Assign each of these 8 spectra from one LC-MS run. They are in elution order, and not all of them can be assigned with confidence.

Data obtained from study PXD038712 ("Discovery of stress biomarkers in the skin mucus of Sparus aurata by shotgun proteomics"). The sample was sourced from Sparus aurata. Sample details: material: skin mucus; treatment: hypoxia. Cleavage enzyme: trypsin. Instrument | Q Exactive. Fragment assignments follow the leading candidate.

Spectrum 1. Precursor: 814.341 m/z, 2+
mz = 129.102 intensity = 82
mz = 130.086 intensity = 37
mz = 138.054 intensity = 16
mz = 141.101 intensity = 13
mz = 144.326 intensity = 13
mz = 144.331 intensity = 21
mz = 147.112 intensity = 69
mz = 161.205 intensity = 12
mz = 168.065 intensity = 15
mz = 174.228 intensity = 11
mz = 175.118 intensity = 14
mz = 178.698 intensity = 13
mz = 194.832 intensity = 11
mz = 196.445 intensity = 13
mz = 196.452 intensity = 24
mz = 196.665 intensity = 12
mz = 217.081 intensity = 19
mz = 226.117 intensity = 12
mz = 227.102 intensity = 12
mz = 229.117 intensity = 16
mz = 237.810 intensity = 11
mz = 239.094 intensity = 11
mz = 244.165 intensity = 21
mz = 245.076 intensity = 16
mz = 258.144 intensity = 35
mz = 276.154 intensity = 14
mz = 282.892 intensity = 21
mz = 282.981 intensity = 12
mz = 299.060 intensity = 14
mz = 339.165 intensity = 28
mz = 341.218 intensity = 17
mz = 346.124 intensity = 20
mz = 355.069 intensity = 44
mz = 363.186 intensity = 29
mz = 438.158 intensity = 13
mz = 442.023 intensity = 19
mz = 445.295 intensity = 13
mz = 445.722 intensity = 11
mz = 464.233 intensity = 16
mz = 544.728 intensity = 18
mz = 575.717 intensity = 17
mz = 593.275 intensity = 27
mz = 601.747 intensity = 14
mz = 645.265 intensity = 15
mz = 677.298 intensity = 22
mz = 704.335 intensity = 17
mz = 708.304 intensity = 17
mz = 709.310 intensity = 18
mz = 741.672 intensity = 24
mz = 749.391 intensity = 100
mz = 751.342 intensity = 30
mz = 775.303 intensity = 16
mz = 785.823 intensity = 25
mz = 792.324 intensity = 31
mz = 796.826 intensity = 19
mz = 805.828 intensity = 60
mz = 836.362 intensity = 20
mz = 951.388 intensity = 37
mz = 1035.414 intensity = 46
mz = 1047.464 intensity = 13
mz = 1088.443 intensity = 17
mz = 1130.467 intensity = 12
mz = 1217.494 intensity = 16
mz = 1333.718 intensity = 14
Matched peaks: none made
Peptide candidates: unassigned

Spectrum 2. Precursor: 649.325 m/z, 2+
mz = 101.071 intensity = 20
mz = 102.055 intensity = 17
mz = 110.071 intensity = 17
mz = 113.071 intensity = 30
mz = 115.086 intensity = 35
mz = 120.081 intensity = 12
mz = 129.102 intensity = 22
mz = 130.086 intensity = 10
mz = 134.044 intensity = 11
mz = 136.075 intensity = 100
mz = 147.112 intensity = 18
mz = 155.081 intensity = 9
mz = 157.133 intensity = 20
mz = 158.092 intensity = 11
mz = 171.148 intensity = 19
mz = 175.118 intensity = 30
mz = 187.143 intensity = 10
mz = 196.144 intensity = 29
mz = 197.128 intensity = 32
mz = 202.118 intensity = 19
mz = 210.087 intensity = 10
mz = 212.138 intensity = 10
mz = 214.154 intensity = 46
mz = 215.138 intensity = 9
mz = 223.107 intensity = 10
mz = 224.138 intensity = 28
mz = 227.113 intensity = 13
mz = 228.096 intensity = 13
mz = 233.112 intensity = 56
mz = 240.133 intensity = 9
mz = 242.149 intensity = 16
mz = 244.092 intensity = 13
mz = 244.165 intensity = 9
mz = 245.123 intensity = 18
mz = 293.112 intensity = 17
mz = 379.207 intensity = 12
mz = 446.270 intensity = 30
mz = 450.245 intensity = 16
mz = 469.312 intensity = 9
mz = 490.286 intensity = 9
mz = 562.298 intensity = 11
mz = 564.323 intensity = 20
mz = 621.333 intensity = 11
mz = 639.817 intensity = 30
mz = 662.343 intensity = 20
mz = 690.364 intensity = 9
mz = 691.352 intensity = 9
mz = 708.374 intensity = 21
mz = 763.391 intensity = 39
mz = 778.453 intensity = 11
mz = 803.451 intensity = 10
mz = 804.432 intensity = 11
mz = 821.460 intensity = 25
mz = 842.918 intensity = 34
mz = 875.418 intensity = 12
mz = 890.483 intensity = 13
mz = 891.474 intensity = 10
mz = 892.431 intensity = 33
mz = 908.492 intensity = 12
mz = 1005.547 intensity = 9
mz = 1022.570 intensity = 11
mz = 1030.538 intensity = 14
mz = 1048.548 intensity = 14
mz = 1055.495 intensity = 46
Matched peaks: none made
Peptide candidates: no confident match

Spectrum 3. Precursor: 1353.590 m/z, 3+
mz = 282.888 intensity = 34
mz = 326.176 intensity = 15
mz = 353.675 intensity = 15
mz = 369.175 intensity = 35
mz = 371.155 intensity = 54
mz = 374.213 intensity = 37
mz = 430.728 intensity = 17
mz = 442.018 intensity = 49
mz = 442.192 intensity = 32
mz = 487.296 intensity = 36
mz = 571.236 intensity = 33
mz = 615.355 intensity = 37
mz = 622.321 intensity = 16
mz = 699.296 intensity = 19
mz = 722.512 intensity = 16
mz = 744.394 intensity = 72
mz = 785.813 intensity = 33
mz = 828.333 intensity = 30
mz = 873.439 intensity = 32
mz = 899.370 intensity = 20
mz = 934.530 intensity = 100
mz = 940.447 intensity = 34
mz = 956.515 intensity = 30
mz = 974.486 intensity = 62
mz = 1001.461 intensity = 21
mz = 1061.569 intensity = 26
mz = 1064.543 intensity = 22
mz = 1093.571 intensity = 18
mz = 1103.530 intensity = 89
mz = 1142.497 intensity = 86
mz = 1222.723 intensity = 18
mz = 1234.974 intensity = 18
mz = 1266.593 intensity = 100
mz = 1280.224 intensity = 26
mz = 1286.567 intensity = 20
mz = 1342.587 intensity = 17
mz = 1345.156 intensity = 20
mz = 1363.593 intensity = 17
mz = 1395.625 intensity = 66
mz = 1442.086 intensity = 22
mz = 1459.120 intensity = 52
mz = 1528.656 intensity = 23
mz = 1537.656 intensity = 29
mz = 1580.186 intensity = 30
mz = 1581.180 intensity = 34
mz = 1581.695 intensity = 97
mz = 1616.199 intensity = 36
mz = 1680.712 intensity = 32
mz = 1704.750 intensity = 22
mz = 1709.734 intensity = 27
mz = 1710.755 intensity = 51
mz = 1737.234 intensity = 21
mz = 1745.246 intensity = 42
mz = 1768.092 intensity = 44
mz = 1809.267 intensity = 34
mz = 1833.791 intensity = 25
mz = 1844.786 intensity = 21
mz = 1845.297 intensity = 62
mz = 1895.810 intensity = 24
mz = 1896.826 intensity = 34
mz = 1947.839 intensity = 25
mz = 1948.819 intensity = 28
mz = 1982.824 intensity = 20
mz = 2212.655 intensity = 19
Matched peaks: none made
Peptide candidates: unidentified
A peptide near this m/z would explain some peaks: SDPAAEQEASRPNTSYQDQSGEQGEEYETEEQLQAR, charge 3, m/z 1353.26; its peaks: 371.16 = b4 | 374.21 = y3 | 442.19 = b5 | 487.30 = y4 | 571.24 = b6 | 615.36 = y5 | 699.30 = b7 | 828.33 = b8 | 873.44 = y7 | 899.37 = b9 | 974.49 = y8 | 1103.53 = y9 | 1266.59 = y10 | 1581.70 = y13 | 1704.75 = b16 | 1947.84 = b18

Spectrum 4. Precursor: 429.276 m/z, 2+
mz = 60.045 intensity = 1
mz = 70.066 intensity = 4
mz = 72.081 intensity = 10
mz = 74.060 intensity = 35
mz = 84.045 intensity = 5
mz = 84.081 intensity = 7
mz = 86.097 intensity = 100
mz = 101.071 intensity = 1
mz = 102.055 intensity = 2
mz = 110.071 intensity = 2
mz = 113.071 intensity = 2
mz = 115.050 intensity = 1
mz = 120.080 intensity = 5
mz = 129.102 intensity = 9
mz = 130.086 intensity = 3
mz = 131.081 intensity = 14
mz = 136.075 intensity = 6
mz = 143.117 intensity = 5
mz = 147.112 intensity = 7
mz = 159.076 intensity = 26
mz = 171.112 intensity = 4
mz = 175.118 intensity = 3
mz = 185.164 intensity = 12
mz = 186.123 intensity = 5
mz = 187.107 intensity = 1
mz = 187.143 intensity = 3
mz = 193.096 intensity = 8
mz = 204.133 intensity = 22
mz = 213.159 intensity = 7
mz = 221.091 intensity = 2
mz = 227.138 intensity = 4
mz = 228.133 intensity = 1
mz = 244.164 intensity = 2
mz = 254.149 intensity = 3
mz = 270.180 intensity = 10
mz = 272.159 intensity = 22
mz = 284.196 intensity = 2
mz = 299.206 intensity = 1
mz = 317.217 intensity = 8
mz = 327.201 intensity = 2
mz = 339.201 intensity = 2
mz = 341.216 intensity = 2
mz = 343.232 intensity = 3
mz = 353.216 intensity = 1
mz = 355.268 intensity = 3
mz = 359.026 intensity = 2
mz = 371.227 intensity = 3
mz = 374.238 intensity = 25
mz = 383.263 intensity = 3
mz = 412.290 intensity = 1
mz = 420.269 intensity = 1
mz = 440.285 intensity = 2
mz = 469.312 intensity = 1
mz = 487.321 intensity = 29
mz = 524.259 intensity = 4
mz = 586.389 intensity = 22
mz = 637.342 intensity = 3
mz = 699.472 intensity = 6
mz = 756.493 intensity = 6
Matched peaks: 147.11 = y1 +K | 374.24 = y3 +NI | 487.32 = y4 +L | 244.16 = y4^2 | 586.39 = y5 +V | 343.23 = y6^2 +V | 272.16 = b3 +ATV | 371.23 = b4 +V | 129.10 = y1-H2O | 130.09 = y1-NH3 | 469.31 = y4-H2O | 254.15 = b3-H2O | 353.22 = b4-H2O | 420.27 = precursor-H2O^2 | 185.16 = internal VL-CO | 213.16 = internal VL | 228.13 = internal LN | 327.20 = internal VLN | 341.22 = internal LNI | 440.29 = internal VLNI | 72.08 = imm V | 74.06 = imm T | 84.08 = imm K-NH3 | 86.10 = imm L/I
Peptide candidates:
#1 ATVVLNIK, probability 70%

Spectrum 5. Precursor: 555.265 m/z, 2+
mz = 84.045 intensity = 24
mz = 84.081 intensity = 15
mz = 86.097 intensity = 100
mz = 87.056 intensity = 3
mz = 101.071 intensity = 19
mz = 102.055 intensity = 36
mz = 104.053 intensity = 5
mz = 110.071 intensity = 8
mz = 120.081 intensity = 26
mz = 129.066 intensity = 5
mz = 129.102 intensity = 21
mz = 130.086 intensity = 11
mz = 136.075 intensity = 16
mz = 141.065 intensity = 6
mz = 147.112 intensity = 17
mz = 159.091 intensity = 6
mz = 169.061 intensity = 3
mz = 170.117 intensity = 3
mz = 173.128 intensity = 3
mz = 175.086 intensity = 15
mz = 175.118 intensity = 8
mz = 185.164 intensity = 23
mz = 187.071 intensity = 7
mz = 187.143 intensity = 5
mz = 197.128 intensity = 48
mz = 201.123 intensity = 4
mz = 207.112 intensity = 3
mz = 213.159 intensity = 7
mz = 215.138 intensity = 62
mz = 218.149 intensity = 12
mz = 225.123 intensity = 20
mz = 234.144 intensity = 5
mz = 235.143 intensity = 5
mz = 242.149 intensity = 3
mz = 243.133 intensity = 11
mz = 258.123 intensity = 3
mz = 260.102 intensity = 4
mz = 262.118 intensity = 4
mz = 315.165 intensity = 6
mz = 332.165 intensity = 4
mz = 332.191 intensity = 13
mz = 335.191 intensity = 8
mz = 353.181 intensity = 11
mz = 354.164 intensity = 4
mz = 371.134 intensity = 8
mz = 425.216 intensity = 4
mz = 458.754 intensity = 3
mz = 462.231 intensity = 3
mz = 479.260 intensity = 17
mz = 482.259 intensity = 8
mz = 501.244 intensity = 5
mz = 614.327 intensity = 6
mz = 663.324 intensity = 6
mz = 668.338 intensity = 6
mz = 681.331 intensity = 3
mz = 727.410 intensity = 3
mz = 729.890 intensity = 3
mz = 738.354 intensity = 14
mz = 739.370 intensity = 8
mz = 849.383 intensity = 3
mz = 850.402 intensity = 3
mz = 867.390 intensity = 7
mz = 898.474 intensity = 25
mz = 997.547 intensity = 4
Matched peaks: none made
Peptide candidates: unknown
A peptide near this m/z would explain some peaks: IVGNLLYYR, charge 2, m/z 555.82; its peaks: 175.12 = y1 | 213.16 = b2 | 501.24 = y3 | 614.33 = y4 | 727.41 = y5 | 898.47 = y7 | 997.55 = y8

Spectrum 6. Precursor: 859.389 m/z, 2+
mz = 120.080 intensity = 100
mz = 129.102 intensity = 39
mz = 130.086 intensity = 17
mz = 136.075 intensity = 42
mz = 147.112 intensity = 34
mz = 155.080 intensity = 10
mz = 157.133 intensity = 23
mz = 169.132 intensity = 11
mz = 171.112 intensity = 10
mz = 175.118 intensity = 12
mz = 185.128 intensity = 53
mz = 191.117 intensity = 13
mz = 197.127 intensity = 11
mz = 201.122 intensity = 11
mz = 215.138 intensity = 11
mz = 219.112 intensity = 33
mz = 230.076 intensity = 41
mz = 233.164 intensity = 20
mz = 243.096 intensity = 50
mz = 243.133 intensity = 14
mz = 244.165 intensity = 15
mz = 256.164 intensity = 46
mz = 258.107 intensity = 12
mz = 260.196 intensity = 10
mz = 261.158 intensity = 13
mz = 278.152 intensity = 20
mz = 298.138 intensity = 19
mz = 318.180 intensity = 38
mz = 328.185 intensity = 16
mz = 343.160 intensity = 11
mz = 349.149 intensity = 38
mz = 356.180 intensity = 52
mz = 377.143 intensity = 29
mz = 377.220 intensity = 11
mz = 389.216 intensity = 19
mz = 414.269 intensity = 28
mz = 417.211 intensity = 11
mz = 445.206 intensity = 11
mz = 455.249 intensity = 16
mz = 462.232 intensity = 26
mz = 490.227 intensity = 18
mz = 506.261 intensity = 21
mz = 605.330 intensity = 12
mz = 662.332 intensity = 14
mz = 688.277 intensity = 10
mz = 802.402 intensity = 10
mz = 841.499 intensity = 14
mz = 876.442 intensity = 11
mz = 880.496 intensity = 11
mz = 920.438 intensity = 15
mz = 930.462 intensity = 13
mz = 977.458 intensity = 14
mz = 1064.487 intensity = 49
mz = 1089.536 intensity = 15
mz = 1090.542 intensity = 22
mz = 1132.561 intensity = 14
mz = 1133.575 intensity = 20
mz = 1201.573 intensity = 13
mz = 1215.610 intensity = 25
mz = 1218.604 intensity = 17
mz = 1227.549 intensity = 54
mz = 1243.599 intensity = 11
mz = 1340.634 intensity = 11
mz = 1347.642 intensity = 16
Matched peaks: none made
Peptide candidates: no reliable match

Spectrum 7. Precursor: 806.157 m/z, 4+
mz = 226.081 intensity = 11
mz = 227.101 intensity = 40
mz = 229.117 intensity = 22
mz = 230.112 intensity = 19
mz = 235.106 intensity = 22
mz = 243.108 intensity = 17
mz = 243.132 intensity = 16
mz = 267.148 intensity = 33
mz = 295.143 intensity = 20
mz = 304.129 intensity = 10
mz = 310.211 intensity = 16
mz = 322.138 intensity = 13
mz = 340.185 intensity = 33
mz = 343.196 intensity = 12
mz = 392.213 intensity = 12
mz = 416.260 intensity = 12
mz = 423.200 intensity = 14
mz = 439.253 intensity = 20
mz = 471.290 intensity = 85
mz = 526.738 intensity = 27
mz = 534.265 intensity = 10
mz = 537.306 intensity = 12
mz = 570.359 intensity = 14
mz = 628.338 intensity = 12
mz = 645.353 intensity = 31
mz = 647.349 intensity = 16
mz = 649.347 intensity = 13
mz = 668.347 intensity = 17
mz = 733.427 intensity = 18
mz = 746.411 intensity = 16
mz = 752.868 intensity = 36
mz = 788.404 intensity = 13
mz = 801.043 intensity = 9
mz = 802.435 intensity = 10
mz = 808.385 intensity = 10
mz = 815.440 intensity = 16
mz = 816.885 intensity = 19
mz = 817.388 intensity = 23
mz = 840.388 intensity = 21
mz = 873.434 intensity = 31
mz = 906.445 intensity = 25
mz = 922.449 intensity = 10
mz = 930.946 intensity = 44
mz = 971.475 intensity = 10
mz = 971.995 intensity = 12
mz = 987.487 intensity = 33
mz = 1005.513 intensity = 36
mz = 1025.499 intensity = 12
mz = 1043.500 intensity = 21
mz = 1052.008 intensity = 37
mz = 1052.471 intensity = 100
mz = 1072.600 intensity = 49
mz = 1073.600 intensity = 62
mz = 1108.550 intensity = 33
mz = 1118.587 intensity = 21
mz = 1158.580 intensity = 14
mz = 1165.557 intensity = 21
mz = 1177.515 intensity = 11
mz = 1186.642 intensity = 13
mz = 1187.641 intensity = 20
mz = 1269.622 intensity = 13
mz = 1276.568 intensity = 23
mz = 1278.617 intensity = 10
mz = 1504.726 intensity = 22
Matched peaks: none made
Peptide candidates: unidentified

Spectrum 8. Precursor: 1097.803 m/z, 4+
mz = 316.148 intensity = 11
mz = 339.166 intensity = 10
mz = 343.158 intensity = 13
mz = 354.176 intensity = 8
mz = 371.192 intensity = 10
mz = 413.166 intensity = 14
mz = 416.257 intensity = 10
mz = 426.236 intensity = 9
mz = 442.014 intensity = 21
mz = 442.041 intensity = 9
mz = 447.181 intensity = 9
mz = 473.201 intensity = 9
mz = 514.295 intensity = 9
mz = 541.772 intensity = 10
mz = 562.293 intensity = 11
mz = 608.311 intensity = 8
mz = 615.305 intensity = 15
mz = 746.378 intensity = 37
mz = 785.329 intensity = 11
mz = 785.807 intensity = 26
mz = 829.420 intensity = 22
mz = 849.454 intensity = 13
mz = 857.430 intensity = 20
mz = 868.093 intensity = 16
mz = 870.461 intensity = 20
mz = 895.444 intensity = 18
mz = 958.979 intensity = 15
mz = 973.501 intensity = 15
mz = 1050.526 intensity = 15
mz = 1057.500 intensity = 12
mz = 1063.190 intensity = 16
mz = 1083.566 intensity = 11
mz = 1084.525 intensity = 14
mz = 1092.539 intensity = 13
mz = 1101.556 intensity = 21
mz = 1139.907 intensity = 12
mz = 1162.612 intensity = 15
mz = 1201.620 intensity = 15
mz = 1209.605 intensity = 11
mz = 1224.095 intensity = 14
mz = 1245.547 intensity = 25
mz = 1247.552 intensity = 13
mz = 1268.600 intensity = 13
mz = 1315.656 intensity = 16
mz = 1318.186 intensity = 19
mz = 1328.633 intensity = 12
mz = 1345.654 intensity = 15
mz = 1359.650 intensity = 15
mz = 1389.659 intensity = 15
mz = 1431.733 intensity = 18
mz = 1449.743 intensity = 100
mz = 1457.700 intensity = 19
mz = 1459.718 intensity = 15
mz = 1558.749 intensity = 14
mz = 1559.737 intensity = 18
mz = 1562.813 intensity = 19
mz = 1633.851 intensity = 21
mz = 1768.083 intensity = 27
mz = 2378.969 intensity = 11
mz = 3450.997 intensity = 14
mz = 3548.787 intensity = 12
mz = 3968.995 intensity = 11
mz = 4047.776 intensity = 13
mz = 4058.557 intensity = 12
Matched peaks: none made
Peptide candidates: no confident match